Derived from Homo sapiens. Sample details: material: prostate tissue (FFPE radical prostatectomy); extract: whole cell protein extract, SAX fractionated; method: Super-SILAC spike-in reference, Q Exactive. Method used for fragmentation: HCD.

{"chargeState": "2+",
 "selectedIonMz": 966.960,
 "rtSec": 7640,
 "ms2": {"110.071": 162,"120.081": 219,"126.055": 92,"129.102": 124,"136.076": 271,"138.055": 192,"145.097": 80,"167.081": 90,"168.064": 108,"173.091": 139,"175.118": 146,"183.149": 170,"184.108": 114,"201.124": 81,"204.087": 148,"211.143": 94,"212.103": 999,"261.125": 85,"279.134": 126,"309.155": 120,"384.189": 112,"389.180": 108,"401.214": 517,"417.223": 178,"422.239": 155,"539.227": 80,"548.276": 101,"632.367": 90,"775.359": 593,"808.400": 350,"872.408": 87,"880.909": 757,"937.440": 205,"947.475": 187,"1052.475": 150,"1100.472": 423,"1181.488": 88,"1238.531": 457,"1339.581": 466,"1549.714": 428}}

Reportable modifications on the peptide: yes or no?
Modifications to report: none.

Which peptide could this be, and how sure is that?
TAPNPITGEDEPYFPER (99%)

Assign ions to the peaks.
ion	m/z
y1	175.118
y3	401.214
y4	548.276
y6	808.400
y7	937.440
y8	1052.475
y10	1238.531
y11	1339.581
y13	1549.714
y13++	775.359
y15++	880.909
b2	173.091
b4	384.189
y15-NH3++	872.408
a2	145.097
int(PI-CO)	183.149
int(PN-CO)	184.108
int(PI)	211.143
int(PN)	212.103
int(PY)	261.125
int(PNP)	309.155
int(PNPI)	422.239
imm(F)	120.081
imm(Y)	136.076

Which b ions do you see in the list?
b2 and b4.